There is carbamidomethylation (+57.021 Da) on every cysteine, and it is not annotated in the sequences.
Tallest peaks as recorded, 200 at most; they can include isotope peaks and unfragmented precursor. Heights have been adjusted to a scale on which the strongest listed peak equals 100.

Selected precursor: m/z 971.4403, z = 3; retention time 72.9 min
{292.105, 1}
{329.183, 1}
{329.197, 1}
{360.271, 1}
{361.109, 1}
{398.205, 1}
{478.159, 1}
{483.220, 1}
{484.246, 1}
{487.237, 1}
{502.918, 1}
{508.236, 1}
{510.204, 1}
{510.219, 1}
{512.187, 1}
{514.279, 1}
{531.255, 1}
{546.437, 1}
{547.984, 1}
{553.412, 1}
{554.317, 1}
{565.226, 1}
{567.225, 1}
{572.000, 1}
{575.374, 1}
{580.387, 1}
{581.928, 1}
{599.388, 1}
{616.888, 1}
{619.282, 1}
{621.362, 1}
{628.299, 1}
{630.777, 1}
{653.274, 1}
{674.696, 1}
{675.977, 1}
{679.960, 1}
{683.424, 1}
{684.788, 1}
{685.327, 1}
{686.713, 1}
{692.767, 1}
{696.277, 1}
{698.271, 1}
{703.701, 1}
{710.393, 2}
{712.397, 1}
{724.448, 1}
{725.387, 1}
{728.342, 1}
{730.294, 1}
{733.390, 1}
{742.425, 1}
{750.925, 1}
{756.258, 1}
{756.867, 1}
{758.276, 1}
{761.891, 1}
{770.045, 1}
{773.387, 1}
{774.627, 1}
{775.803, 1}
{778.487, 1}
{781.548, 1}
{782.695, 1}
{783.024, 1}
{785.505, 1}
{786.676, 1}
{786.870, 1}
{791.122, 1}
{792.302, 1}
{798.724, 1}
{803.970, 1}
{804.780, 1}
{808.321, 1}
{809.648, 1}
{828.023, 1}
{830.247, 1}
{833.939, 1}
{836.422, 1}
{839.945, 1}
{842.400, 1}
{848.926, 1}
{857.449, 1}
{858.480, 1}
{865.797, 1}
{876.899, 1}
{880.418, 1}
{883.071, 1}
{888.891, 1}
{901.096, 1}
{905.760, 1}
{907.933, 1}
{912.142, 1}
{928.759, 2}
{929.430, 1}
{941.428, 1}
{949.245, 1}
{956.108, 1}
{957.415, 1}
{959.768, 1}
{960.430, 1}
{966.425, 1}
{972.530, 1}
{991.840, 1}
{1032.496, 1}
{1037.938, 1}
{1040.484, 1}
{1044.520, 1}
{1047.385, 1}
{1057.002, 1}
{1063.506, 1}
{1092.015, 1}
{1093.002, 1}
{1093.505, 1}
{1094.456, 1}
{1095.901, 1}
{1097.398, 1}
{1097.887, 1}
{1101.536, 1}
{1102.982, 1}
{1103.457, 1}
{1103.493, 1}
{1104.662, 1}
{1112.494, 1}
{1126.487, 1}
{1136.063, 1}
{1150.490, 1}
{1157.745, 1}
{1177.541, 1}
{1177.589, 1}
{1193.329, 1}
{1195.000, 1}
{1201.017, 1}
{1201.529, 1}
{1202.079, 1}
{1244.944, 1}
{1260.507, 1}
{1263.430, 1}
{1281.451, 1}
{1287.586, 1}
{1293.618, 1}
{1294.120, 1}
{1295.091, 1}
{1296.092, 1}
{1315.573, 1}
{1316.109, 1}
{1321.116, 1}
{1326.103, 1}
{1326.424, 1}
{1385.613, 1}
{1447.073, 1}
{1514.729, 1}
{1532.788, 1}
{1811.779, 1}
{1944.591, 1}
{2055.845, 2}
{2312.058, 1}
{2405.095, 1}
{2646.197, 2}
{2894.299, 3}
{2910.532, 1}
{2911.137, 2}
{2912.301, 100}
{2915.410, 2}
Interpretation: (ac)-SHGWGYGPTNGPDKWEEDFPVANGPR, probability 60%
Precursor neutral mass: 2911.299 Da
Annotation:
* 329.20 = y3
* 514.28 = y5
* 710.39 = y7
* 857.45 = y8
* 1101.54 = y10
* 1063.51 = y19^2+
* 1092.02 = y20^2+
* 1295.09 = y23^2+
* 2646.20 = y24
* 510.20 = b4
* 567.23 = b5
* 730.29 = b6
* 684.79 = b13^2+
* 1811.78 = b16
* 2055.85 = b18
* 1150.49 = b20^2+
* 2912.30 = p

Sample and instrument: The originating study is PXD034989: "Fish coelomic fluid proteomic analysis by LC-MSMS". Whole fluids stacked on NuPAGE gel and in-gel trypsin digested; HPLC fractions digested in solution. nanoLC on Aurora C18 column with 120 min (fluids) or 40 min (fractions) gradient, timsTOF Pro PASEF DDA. Proteolytic enzyme: trypsin. MS/MS acquired on timsTOF Pro.